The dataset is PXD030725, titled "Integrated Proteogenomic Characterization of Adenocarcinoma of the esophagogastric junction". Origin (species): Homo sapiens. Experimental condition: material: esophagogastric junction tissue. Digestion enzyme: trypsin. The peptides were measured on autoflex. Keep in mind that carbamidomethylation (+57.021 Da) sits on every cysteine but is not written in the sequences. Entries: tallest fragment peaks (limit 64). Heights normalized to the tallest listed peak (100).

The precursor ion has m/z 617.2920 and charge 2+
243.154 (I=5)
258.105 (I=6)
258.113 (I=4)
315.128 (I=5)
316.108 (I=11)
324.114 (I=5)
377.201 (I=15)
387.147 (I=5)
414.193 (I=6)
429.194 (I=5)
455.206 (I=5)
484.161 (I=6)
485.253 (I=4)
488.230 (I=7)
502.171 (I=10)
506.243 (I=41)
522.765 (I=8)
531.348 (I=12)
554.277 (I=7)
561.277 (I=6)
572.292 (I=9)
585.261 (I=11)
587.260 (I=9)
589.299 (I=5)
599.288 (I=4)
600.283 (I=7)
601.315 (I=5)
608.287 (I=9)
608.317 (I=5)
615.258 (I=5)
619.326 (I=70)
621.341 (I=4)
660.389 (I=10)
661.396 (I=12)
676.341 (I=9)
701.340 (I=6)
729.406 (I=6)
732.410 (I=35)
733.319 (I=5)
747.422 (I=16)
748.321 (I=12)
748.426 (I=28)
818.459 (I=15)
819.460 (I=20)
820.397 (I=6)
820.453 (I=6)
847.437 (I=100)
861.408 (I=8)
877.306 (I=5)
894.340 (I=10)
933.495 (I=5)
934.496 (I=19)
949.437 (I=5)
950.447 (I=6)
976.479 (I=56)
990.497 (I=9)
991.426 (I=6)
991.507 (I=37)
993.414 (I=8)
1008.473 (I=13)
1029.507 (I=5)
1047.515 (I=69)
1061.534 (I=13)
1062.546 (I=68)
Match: GEAEDILETEK
Probability: 99%
Competing matches: n/a
Modifications: none | Calculated mass: 1232.5772 Da | Precursor mass error: -6.3 ppm | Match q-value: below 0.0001 | Taxon: Homo sapiens | Precursor neutral mass: 1232.569 Da | Residues whose order the peaks leave open: G1-E2, T9-K11
Peaks accounted for: 258.105 b3, 377.201 y3, 387.147 b4, 429.194 internal AEDI, 484.161 b5-H2O, 488.230 y4-H2O, 502.171 b5, 506.243 y4, 587.260 a6, 601.315 y5-H2O, 608.287 p-H2O++, 615.258 b6, 619.326 y5, 732.410 y6, 847.437 y7, 976.479 y8, 1029.507 y9-H2O, 1047.515 y9
Likely also present: AVAGDASESALLK (2+), giving 414.193 b5, 531.348 y5, 660.389 y6, 747.422 y7, 818.459 y8